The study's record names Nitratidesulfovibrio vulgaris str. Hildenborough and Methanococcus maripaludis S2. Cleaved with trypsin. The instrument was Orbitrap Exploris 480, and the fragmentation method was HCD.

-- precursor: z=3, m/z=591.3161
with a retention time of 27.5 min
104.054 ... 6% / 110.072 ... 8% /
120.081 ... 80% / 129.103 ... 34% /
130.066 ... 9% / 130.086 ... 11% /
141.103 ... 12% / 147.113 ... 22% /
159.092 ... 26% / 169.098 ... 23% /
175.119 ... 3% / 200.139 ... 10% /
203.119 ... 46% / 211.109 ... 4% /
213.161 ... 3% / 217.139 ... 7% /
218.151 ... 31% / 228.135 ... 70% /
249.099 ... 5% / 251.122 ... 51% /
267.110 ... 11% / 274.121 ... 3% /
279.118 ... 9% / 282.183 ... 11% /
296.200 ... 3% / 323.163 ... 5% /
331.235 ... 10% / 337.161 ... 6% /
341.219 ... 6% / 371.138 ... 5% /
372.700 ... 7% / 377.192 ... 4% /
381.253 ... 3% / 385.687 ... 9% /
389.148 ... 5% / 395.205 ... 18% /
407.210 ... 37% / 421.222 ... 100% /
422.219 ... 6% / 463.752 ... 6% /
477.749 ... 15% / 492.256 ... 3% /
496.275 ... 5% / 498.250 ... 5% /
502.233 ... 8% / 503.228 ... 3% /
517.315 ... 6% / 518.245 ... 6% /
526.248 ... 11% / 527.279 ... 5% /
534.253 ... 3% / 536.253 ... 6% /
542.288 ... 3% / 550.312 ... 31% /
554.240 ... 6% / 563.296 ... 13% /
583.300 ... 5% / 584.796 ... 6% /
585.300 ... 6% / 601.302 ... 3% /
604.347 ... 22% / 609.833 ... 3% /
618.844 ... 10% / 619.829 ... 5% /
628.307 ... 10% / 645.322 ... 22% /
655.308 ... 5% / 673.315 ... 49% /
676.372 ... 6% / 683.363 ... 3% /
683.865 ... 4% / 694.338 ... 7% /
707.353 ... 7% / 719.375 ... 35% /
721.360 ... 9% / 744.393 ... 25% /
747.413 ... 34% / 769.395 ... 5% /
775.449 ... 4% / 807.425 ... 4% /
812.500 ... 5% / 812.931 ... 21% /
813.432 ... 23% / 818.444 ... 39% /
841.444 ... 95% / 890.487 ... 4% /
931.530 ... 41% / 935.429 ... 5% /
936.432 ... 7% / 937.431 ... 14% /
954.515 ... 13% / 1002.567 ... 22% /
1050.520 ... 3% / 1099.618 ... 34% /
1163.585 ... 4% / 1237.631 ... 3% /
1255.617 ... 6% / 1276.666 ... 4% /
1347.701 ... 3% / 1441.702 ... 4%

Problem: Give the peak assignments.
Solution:
imm. F 120.08
a2 251.12
b5 673.32
y8 931.53
y7 818.44
b3 407.21
y6 719.38
y10 1099.62
y13^2 747.41
y1-H2O 129.10
y2 218.15
y10^2 550.31
imm. W 159.09
int. PA 169.10
y14^2 13C 813.43
y1 147.11
y9 1002.57
a5 645.32
y5 604.35
y14^2 812.93
int. KEH 395.21
b8^2 477.75
int. PA-CO 141.10
int. PAL 282.18
y1-NH3 130.09
int. MKEH 526.25
int. EH 267.11
y11^2 618.84
y3 331.24
y2-H2O 200.14
b11^2 628.31
b2 279.12
b6^2 385.69
imm. H 110.07
int. DSWL 502.23
b4 536.25
b10^2 13C 585.30
y4 517.32
b10^2 584.80
b11 1255.62
b5^2 337.16
imm. M 104.05
b4-H2O 518.25
int. EH-H2O 249.10
int. DSW 389.15
int. PALVD 496.28
b5-H2O 655.31
int. DSW-H2O 371.14
b9^2 527.28
y12^2 13C 683.87
b12 1441.70
int. KEH-H2O 377.19
int. SW 274.12
y11-H2O^2 609.83
int. KEHP 492.26
y12^2 683.36
y14^3 542.29
int. PALV 381.25
y12-H2O 1347.70
int. LV 213.16

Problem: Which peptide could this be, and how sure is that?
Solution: FMKEHPALVDSWLAK
Conf.: near certain
Also possible: nothing close
Probable co-eluting peptide: INIPPLTEER, 2+, precursor 591.33. Ions: y1 175.12, b2 228.14, b3 341.22, y4 534.25, y6 744.39, y7 841.44